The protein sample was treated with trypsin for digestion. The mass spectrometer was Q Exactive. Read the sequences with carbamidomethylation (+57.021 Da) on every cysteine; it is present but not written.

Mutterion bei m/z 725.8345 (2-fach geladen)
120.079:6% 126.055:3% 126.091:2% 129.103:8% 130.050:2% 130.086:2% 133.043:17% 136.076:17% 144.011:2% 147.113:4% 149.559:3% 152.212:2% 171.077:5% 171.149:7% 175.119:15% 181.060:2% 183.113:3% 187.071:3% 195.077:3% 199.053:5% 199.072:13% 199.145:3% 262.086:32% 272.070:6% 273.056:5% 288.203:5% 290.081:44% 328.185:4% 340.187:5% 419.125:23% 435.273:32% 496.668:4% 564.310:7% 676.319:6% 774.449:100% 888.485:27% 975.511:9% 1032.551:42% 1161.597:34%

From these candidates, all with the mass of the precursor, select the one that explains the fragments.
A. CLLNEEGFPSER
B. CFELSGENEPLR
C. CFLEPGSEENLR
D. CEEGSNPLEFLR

D; CEEGSNPLEFLR.

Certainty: 99%
Fragment ions:
120.079,F immonium
133.043,a1
175.119,y1
187.071,int. EG
262.086,a2
272.070,b2-18
288.203,y2
290.081,b2
340.187,int. PLE
419.125,b3
435.273,y3
564.310,y4
774.449,y6
888.485,y7
975.511,y8
1032.551,y9
1161.597,y10